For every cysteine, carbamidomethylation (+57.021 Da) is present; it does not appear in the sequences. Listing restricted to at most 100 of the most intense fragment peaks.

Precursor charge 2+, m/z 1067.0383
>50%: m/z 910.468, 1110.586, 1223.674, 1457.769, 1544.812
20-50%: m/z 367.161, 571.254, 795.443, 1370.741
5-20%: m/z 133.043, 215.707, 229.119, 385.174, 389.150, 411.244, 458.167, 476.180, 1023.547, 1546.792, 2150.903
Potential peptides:
1. DICSISSFLSLDALAEHVR	99%
Formula: C92H149N25O31S
Calculated monoisotopic mass: 2132.0572 Da
Error: +2.3 ppm
Backbone bonds with an ion: 12 of 18
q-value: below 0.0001
Protein match: Uncharacterized protein (BruAb2_0857, Q577D6)
Organism: Brucella abortus
Neutral mass: 2132.062 Da
Order taken from the database: D1-I2, A13-E16, H17-R19
Fragment ions:
- immonium C(cam), 133.043
- b2+, 229.119
- b3+, 389.150
- y3+, 411.244
- b4-H2O+, 458.167
- b4+, 476.180
- b5-H2O+, 571.254
- y7+, 795.443
- y8+, 910.468
- y9+, 1023.547
- y10+, 1110.586
- y11+, 1223.674
- y12+, 1370.741
- y13+, 1457.769
- y14+, 1544.812

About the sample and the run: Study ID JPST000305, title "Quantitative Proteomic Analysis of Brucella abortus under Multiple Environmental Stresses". The material is from Brucella abortus. Sample conditions: strain: 104-M; material: cells. The enzyme used for digestion was trypsin. Instrument | Q Exactive.